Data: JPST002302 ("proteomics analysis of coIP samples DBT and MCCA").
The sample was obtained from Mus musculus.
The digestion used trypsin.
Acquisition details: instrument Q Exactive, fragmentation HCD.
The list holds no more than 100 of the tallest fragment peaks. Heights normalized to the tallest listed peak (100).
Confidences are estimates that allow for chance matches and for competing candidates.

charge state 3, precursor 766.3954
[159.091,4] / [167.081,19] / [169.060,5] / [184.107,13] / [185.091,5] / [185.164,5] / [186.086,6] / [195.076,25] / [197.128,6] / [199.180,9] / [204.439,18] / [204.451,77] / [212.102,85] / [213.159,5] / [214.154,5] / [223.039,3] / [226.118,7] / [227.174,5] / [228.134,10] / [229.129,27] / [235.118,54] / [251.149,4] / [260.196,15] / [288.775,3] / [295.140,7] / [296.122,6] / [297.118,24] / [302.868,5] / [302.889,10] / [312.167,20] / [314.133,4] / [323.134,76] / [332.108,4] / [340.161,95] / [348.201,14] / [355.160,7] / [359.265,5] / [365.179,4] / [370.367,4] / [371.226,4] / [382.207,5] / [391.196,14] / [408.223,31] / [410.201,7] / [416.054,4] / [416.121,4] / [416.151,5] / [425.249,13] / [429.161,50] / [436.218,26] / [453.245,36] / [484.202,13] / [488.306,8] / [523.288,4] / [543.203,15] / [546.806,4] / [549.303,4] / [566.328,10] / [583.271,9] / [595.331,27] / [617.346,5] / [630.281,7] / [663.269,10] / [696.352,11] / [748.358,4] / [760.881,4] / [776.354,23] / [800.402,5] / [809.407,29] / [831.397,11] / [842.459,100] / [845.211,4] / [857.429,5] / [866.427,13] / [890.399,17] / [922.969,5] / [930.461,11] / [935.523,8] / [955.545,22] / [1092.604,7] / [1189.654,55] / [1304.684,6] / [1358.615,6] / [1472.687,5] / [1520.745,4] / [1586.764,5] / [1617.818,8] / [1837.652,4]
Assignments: 260.196 y(2); 359.265 y(3); 488.306 y(4); 617.346 y(5); 842.459 y(7); 955.545 y(8); 1092.604 y(9); 546.806 y(9)^2; 1189.654 y(10); 595.331 y(10)^2; 1304.684 y(11); 1520.745 y(13); 760.881 y(13)^2; 1617.818 y(14); 809.407 y(14)^2; 866.427 y(15)^2; 922.969 y(16)^2; 212.102 b(2); 340.161 b(3); 453.245 b(4); 566.328 b(5); 800.402 y(14)-18^2; 857.429 y(15)-18^2; 195.076 b(2)-17; 323.134 b(3)-17; 436.218 b(4)-17; 549.303 b(5)-17; 184.107 a(2); 312.167 a(3); 425.249 a(4); 167.081 int PS-18; 185.091 int PS; 185.164 int VL-28; 186.086 int GQ; 199.180 int II-28; 213.159 int VL; 226.118 int PQ; 227.174 int II; 228.134 int IN; 235.118 int PH; 251.149 int HL; 296.122 int PSE-18; 314.133 int PSE; 332.108 int SED; 348.201 int PHL; 355.160 int PQE; 429.161 int PSED; 484.202 int PQEE; 583.271 int PQEEV; 663.269 int PSEDPH; 696.352 int PQEEVL
Match: (+26.02)-QGQIINPSEDPHLPQEEVLK
Confidence in the match: high
Modifications: an acetaldehyde adduct on the N-terminus; Intensity explained: 71%; Stretches of unproven order: Q1-G2, S8-E9, P14-Q15, L19-K20